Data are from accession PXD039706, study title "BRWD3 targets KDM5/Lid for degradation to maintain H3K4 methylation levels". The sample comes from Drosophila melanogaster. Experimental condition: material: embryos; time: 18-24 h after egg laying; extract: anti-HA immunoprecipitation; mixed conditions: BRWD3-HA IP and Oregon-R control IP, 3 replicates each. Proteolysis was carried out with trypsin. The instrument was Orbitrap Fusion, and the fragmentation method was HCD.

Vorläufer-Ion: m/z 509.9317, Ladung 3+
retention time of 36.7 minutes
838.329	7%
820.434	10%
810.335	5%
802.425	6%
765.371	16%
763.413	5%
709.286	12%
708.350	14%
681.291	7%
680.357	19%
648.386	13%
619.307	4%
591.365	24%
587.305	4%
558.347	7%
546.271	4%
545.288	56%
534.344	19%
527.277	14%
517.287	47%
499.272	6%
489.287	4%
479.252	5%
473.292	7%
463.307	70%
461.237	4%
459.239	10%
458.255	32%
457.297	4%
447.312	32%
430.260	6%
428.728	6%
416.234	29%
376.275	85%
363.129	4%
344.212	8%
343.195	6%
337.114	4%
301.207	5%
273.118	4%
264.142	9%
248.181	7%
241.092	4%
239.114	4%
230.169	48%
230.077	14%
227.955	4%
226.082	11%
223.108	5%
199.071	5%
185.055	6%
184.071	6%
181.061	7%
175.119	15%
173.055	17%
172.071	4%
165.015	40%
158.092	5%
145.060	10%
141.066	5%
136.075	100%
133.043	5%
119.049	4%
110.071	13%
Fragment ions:
* 376.275 = y1+ +K[+229.1629]
* 463.307 = y2+ +S
* 534.344 = y3+ +A
* 591.365 = y4+ +G
* 648.386 = y5+ +G
* 763.413 = y6+ +N[+0.9840]
* 820.434 = y7+ +G
* 344.212 = b2+ +[+229.1629]-GG
* 458.255 = b3+ +N
* 545.288 = b4+ +S
* 708.350 = b5+ +Y
* 765.371 = b6+ +G
* 802.425 = y7-H2O+
* 527.277 = b4-H2O+
* 430.260 = a3+
* 680.357 = a5+
* 145.060 = int. GN[+0.9840]-CO
* 172.071 = int. GN
* 173.055 = int. GN[+0.9840]
* 230.077 = int. GN[+0.9840]G
* 273.118 = int. GGAS
* 136.075 = imm. Y
* 230.169 = cleaved tag
Proposed peptide: [+229.1629]-GGNSYGN[+0.9840]GGASK[+229.1629]
P(correct): 0.99
Modifications: a TMT 6/10/11-plex tag on the N-terminus, deamidation on N7 and a TMT 6/10/11-plex tag on K12
Calculated monoisotopic mass: 1526.7731 Da
Residues whose order the peaks leave open: G1-G2